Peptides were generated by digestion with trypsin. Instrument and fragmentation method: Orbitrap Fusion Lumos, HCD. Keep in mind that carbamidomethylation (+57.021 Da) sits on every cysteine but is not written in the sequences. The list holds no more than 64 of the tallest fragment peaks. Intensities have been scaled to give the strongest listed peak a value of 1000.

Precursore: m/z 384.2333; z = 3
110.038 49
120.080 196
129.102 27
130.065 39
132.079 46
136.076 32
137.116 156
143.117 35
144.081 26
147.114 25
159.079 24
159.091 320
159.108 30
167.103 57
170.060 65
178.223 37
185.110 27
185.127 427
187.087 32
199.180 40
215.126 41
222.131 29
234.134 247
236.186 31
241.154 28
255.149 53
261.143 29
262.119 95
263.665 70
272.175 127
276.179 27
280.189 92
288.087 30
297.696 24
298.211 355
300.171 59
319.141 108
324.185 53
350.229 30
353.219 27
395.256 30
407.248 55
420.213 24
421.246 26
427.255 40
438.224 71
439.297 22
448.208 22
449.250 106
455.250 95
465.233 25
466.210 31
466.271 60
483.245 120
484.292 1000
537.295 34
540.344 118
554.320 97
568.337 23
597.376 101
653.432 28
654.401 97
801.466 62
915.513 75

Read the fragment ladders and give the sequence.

Neutral precursor mass: 1149.678 Da, from m/z 384.2333 at charge 3+.

The y series is read from the C-terminus and starts from water plus a proton (19.018):
y1 185.127: +166.109 = R(+10.01)
y2 298.211: +113.084 = L/I
y3 484.292: +186.081 = W
y4 597.376: +113.084 = L/I
y5 654.401: +57.025 = G
y6 801.466: +147.065 = F
y7 915.513: +114.047 = N
MH+ exceeds the last y ion by 235.17, corresponding to a stretch that the mass alone does not identify

In the b series, reading runs from the N-terminus and begins at a proton (1.007):
b(n) 236.186: +235.179 = a stretch that the mass alone does not identify
b(n) 350.229: +114.043 = N
b(n) 554.320: +204.091 = a gap, perhaps F + G

Putting the steps together: [235.179 Da]NFGLWLR[+10.0083]. This is not a full sequence. Read L as L or I.

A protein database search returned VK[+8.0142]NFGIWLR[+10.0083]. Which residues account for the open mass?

235.179: VK[+8.0142], 235.178 by calculation
Its calculated mass is 1149.678 Da, and the precursor gives 1149.678.

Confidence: 0.99
Assigned peaks: 120.080 = immonium F, 159.091 = immonium W, 167.103 = b3-NH3++, 185.127 = y1, 234.134 = y3-NH3++, 236.186 = b2, 262.119 = int NF, 272.175 = int IW-CO, 298.211 = y2, 300.171 = int IW, 319.141 = int NFG, 350.229 = b3, 455.250 = int K[+8.0142]NFG, 484.292 = y3, 537.295 = b5-NH3, 554.320 = b5, 597.376 = y4, 654.401 = y5, 801.466 = y6, 915.513 = y7